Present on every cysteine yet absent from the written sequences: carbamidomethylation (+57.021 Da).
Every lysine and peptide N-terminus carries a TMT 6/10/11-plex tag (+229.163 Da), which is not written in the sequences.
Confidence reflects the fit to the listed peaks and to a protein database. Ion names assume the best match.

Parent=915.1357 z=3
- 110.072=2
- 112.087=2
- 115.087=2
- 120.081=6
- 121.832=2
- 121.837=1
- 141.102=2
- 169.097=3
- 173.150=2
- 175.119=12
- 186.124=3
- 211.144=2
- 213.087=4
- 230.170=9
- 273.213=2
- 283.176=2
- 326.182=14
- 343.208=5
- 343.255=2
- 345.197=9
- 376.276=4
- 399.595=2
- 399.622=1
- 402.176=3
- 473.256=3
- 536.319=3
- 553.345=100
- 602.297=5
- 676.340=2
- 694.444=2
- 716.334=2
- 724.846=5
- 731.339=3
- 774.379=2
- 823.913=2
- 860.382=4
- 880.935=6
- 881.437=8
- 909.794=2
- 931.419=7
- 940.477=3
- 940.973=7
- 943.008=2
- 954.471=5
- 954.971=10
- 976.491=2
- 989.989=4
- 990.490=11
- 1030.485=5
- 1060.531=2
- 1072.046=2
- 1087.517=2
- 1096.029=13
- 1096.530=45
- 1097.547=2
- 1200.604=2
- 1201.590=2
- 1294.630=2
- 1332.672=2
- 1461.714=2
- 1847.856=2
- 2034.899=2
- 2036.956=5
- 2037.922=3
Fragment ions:
112.09: Imm-R-NH3
120.08: Imm-F
141.10: AP-CO internal
169.10: AP internal
175.12: y1
211.14: PL internal
213.09: PD internal
230.17: tag ion
326.18: y3-NH3
343.21: y3
345.20: b1
473.26: b2
536.32: y5-NH3
553.35: y5
602.30: b3
716.33: b10-NH3++
724.85: b10++
731.34: b4
774.38: b11++
823.91: b12++
860.38: b5
880.94: b13++
881.44: b13++ isotope
931.42: b6
954.47: b14++
954.97: b14++ isotope
989.99: b15++
1030.49: b7
1087.52: b17-NH3++
1096.03: b17++
Peptide call: DQEEEAVFRDVVNFAPDPLPAR (99%)
Mods: only the fixed ones | Error: +1.3 ppm | Share of listed intensity explained: 66% | Bond coverage: 16 of 21 | From protein: Cytosolic endo-beta-N-acetylglucosaminidase (Engase, A6HL61) | Taxon: Rattus norvegicus | Measured neutral mass: 2742.385 Da

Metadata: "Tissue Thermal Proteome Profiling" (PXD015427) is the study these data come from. Organism of origin: Rattus norvegicus. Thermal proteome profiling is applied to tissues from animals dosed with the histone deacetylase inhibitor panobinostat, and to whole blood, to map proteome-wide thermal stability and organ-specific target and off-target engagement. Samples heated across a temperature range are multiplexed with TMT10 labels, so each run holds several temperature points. Digestion protease: trypsin. Spectra from Q Exactive, fragmentation method HCD.